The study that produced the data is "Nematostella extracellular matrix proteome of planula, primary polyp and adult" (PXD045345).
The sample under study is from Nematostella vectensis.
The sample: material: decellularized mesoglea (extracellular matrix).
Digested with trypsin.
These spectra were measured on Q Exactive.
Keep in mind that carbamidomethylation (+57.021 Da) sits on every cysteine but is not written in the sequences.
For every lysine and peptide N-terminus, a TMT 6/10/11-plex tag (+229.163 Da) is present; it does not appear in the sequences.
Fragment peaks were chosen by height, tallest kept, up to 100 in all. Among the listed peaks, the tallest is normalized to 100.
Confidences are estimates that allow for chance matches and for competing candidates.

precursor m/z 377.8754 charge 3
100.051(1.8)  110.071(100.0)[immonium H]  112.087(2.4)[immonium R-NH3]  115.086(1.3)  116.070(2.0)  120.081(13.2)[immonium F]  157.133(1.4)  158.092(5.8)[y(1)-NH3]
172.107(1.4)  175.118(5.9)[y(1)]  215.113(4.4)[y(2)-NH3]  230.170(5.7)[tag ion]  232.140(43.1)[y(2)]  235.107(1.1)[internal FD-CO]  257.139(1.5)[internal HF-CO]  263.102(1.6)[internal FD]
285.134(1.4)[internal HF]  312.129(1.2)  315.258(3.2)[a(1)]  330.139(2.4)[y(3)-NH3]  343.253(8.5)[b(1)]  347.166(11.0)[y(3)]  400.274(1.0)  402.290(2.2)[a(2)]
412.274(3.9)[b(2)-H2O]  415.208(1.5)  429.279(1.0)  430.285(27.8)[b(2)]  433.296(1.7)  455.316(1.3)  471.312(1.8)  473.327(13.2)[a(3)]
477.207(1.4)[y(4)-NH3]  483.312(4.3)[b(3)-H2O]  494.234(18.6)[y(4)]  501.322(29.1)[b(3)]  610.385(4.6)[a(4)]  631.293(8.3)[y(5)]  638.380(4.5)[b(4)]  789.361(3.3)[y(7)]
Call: ISAHFDGR (confidence 99%)
Elemental formula: C47[13C]4H79N14[15N]O14 | Precursor mass error: +0.7 ppm | Bond coverage: 7 of 7 | From protein: Ig-like domain-containing protein (NEMVEDRAFT_v1g80686, A7RGL8) | Organism: Nematostella vectensis | Neutral mass: 1130.604 Da